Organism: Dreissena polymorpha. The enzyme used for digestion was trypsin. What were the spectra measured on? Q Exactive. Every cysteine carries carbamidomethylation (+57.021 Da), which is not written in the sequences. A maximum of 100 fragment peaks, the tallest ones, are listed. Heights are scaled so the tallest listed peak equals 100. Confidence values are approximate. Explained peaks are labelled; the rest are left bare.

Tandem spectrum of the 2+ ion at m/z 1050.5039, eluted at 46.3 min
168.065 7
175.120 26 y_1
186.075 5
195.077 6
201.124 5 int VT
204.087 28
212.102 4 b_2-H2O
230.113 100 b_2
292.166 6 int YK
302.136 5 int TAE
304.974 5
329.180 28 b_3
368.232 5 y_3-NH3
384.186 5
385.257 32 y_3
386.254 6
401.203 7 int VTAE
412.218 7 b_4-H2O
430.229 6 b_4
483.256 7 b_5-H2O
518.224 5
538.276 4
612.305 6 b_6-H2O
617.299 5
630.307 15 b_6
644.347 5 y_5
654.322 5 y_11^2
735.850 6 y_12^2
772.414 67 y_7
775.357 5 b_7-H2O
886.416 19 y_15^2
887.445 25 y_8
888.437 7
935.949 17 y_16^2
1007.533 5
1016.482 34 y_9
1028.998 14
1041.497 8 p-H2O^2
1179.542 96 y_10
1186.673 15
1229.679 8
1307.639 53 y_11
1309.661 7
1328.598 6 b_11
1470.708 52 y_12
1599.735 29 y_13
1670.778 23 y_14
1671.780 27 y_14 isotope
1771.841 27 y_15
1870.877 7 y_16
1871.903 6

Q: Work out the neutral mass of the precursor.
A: By the relation M = (m/z − 1.00728) × 2, M is 2098.993 Da.

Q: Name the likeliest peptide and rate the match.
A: {"TQVTAEYKYEDGACVPLR": "high, 99%"}

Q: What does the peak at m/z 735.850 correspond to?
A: The peak at m/z 735.850 comes from y_12^2, that is, the last 12 residues (YKYEDGACVPLR), charge 2+.

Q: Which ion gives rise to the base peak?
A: You are looking at b_2 at m/z 230.113, which corresponds to the first 2 residues (TQ), charge 1+.